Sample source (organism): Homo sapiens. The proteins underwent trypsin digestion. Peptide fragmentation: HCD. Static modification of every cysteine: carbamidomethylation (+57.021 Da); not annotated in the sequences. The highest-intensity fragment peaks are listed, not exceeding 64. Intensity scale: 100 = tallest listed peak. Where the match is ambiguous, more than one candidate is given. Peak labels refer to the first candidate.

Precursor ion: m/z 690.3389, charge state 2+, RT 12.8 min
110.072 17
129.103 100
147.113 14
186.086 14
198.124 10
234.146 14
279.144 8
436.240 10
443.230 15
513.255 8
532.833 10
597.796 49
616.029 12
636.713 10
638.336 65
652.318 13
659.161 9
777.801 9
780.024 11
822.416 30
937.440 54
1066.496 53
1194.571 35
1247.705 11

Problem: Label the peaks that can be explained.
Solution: y1-H2O at 129.103; y1 at 147.113; b2 at 186.086; y2 at 234.146; y4 at 436.240; b4 at 443.230; y11++ at 597.796; y6 at 652.318; y8 at 822.416; y9 at 937.440; y10 at 1066.496; y11 at 1194.571

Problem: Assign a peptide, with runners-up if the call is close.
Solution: GQKEN(+0.98)GLSETTSK
Reliability: very high, 99%

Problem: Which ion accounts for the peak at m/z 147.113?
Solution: m/z 147.113 = y1; the last residue (K), charge 1+.

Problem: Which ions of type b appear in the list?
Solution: b2 and b4.

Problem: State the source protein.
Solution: Histone-lysine N-methyltransferase SETDB1 (SETDB1, Q15047), residues 933 to 945.